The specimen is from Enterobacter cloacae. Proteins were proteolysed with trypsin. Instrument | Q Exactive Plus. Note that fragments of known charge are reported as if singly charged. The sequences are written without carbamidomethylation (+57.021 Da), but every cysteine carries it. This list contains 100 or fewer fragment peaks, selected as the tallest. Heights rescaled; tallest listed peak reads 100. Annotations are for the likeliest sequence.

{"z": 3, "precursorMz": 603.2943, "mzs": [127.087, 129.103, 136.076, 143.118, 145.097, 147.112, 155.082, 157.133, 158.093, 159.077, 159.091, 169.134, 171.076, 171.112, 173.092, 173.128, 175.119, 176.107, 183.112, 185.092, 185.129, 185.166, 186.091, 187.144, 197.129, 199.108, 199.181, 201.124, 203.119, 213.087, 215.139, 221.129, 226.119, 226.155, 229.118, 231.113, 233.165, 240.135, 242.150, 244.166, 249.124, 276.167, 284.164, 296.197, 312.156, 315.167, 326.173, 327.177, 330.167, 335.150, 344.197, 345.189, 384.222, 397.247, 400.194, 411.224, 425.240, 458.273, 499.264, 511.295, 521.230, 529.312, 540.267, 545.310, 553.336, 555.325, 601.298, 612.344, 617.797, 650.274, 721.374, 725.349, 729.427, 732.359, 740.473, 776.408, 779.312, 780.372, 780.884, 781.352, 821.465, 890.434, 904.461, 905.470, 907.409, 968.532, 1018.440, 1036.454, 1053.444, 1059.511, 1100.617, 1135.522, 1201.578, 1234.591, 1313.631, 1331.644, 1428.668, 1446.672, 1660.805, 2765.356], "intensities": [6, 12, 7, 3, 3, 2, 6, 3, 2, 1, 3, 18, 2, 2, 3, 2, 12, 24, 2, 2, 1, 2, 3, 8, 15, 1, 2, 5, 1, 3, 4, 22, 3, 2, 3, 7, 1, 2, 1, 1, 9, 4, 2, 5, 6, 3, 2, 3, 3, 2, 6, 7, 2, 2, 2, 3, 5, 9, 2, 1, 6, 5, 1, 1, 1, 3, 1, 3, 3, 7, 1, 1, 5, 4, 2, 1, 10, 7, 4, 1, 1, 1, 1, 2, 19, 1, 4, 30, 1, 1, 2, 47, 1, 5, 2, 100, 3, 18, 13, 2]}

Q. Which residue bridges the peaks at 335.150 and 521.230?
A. Between the peaks lies a gap of 186.080, matching tryptophan (W), for which the residue mass is 186.079.

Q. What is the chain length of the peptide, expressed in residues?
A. Length: 14 residues.

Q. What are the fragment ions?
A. y1 +R = 175.119, y2 +C = 335.150, y3 +W = 521.230, y4 +E = 650.274, y5 +E = 779.312, y6 +K = 907.409, y7 +E = 1036.454, y8 +V = 1135.522, y9 +V = 1234.591, y9^2 = 617.797, y10 +P = 1331.644, y11 +D = 1446.672, y13 +TL = 1660.805, b2 +FT = 249.124, y1-17 = 158.093, y7-18 = 1018.440, y10-18 = 1313.631, y11-18 = 1428.668, b2-18 = 231.113, b3-18 = 344.197, a2 = 221.129, int. PV-28 = 169.134, int. DP-28 = 185.092, int. TL-28 = 187.144, int. PV = 197.129, int. LD-28 = 201.124, int. DP = 213.087, int. TL = 215.139, int. LD = 229.118, int. PVV = 296.197, int. DPV = 312.156, int. LDP = 326.173, int. TLD = 330.167, int. DPVV = 411.224, int. LDPV = 425.240, int. PVVEK = 553.336, imm(W) = 159.091

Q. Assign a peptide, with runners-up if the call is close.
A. FTLDPVVEKEEWCR
Confidence: confident

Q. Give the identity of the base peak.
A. The signal at m/z 1331.644 corresponds to y10, namely the last 10 residues (PVVEKEEWCR), charge 1+.